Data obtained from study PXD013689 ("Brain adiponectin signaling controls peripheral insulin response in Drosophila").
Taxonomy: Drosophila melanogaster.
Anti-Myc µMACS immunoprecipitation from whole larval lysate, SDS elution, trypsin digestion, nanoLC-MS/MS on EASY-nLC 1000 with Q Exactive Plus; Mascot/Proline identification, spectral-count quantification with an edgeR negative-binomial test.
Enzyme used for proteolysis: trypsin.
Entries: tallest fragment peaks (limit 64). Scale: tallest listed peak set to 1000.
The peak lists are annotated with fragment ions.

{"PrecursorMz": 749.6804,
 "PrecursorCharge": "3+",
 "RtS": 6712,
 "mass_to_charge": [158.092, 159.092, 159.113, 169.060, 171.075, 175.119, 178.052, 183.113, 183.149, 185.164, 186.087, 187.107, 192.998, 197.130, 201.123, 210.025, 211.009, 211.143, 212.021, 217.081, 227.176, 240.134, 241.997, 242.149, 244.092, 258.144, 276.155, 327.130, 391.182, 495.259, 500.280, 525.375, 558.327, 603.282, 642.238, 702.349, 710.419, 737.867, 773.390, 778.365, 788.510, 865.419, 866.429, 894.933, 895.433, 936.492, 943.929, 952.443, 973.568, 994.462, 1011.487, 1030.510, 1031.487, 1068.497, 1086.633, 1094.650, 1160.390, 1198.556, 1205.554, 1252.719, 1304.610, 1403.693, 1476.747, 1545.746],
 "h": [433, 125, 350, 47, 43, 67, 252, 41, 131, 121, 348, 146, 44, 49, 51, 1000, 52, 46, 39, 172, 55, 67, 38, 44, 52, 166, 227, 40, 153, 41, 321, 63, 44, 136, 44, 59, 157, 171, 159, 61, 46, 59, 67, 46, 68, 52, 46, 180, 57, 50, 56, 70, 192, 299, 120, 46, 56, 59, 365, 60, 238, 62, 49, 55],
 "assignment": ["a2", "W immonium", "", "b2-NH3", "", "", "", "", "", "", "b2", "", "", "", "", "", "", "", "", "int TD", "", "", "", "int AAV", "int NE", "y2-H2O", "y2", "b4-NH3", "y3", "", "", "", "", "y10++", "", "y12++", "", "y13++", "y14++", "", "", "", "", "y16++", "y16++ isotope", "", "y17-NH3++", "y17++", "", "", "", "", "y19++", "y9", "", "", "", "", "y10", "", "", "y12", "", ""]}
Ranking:
#1 NAGTDNEAAVVHGSFTWVDEK (high, 99%)
Molecular formula: C97H143N27O35
Mass error: -2.1 ppm
Bonds covered: 10 of 20
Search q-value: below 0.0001
Precursor neutral mass: 2246.019 Da
Order taken from the database: N1-A2, G3-T4, N6-E7, G13-V18, E20-K21